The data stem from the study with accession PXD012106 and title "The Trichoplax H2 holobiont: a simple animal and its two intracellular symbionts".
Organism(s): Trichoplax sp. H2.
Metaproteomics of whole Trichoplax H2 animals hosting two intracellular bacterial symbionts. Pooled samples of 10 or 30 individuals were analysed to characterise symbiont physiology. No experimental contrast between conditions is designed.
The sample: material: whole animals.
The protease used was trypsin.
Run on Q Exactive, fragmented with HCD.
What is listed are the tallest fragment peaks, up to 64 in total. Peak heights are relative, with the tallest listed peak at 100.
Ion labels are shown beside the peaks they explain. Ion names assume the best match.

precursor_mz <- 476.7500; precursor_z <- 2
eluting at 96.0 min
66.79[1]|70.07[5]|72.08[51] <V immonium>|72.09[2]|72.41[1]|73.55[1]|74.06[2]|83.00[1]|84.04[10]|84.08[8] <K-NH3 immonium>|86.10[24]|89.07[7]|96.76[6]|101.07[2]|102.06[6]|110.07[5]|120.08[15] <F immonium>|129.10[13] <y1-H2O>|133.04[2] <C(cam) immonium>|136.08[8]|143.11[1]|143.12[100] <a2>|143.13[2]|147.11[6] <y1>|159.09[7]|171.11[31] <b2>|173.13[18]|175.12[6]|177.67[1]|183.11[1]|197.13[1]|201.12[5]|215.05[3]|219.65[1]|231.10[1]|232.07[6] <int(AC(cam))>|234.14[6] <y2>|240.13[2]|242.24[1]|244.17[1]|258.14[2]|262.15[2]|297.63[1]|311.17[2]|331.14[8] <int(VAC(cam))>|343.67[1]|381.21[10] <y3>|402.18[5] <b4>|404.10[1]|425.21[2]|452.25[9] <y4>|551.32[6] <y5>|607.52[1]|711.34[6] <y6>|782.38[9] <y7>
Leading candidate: AVAC(cam)VAFSK
How sure: 0.99
Molecular formula: C42H69N11O12S | Precursor mass error: +0.7 ppm | Explained intensity: 66% | Protein: Uncharacterized protein (TRIADDRAFT_63428, B3SAR2) | Observed mass: 951.485 Da